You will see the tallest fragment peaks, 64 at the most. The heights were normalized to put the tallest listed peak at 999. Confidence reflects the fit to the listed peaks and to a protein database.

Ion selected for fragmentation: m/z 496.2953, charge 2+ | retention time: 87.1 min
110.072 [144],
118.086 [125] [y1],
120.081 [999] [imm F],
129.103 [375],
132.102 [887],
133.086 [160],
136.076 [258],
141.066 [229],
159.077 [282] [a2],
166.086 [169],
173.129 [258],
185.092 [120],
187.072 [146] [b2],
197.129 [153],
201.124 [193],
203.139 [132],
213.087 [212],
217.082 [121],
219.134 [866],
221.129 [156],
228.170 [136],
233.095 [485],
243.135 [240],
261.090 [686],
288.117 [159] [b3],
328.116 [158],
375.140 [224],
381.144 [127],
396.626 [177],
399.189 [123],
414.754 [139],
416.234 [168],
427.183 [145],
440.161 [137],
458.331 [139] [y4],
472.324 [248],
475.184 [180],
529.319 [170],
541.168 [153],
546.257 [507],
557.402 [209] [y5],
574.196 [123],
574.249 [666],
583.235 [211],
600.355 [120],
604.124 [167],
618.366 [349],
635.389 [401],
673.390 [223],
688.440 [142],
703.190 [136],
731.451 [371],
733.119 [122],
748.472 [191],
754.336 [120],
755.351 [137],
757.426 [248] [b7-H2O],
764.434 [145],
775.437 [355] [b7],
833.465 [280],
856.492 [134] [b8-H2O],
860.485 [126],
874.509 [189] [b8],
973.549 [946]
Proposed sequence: GETFVKLVV (near certain)
Mods: none | Calculated monoisotopic mass: 990.5750 Da | Backbone bonds with an ion: 6 of 8 | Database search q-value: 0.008 | Organism: Homo sapiens | Order not shown by the fragments: G1-E2, K6-L7

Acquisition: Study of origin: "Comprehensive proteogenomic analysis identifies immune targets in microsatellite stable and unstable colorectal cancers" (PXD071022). The origin of the sample is Homo sapiens. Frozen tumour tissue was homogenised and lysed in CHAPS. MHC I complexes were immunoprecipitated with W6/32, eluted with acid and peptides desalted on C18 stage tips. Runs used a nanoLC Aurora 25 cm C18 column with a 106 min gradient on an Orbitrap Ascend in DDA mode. Sample conditions: material: primary tumor tissue (large intestine); clinical group: colorectal adenocarcinoma; extract: HLA class I peptides (W6/32 immunoprecipitation). No protease digestion was performed before the peptides were measured. Tandem mass spectra were obtained on Orbitrap Ascend.